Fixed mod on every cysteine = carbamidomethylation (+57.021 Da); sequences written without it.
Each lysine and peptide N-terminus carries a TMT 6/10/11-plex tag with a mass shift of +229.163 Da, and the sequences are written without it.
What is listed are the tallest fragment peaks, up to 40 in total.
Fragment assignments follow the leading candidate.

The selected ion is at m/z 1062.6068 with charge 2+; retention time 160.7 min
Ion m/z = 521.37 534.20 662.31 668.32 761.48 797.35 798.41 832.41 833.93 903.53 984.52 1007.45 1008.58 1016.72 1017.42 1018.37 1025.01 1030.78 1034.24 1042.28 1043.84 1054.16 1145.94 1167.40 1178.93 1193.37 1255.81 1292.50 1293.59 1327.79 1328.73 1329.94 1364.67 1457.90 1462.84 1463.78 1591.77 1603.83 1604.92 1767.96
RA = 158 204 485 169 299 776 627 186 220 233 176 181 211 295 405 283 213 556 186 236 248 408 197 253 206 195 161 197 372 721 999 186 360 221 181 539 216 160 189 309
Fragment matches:
534.20: y3
662.31: y5
761.48: y6
832.41: y7
903.53: y8
1016.72: y9
1327.79: y12
1603.83: y14
521.37: b2
668.32: b3
797.35: b4
1007.45: b6
1462.84: b11
1604.92: y14 13C
Possible identities: {"QYFEPLTLAAVGAASK": "99%"}
PTMs: only the fixed ones
Share of listed intensity explained: 34%
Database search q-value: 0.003
Organism: Homo sapiens
Termini: one end was not made by the enzyme
Residues the ladder does not order: Q1-Y2, P5-L6, G12-A13, A14-K16

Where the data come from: Species sampled: Homo sapiens. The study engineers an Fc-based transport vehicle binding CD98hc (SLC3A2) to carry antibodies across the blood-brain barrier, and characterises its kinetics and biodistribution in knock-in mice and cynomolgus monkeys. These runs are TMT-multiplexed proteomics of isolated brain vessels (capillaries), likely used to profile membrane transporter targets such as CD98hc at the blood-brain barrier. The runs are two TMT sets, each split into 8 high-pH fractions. The protease used was trypsin. The peptide ions were fragmented by CID; the mass spectrometer was Orbitrap Fusion. Fragment tolerance: 0.5 m/z.